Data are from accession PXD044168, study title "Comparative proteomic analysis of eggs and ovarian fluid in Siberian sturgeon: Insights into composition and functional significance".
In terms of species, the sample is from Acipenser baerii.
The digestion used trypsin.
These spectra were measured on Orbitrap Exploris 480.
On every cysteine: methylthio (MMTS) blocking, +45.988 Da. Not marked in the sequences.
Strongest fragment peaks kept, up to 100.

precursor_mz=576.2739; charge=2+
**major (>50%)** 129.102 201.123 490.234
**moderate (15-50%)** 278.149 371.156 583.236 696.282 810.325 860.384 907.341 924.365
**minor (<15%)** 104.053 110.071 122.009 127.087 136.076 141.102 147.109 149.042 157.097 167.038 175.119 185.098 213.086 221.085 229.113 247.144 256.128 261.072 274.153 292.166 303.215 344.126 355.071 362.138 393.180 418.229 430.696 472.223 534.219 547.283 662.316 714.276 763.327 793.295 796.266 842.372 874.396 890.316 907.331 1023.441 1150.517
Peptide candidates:
1) KYPSADPN[+0.9840]MK - 99%
Modifications: deamidation on N8; Chemical formula: C50H78N12O17S; Calculated mass: 1150.5329 Da; Error: +0.3 ppm; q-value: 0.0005; Order not shown by the fragments: S4-A5, M9-K10
Annotated peaks:
  104.053 M immonium
  129.102 y1-H2O
  136.076 Y immonium
  256.128 internal PSA
  274.153 b2-H2O
  292.166 b2
  344.126 internal PN[+0.9840]M
  371.156 internal PSAD
  393.180 y3
  430.696 y8(2+)
  472.223 y4-H2O
  490.234 y4
  547.283 b5
  583.236 internal PSADPN[+0.9840]
  662.316 b6
  763.327 y7
  842.372 y8-H2O
  860.384 y8
  874.396 b8
  1023.441 y9